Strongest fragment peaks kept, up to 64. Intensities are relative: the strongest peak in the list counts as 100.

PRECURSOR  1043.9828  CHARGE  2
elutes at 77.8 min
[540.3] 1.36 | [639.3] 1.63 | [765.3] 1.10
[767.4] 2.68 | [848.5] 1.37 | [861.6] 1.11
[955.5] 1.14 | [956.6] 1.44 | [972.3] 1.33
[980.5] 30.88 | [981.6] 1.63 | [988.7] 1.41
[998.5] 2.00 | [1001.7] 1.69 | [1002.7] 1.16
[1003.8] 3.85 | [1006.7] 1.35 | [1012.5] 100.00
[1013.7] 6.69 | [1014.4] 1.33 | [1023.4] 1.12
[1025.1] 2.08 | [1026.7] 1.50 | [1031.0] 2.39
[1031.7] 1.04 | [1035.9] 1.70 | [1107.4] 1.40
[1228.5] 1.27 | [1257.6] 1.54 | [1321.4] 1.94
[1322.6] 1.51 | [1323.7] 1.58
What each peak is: 765.3: y7+, 767.4: b4+, 1012.5: b7+
Peptide candidates:
1. (tmt)-YFVQGMGYM(ox)PSASM(ox)TR	probable, 85%
2. (tmt)-YFVQGM(ox)GYMPSASM(ox)TR	outside chance, 5%
Modified residues: a TMT 6/10/11-plex tag on the N-terminus, oxidation on M9 and oxidation on M14; Chemical formula: C88[13C]4H140N21[15N]O27S3; Error: -0.7 ppm; Matched intensity: 56%; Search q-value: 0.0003; Measured neutral mass: 2085.951 Da; Stretches of unproven order: Y1-Q4, G5-G7, Y8-M9, P10-R16

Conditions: The sample under study is from Homo sapiens. Experimental condition: fraction: 18. Protease for the digest: trypsin. The instrument was Orbitrap Fusion Lumos, and the fragmentation method was CID. MS2 resolution: low (0.5 m/z tolerance).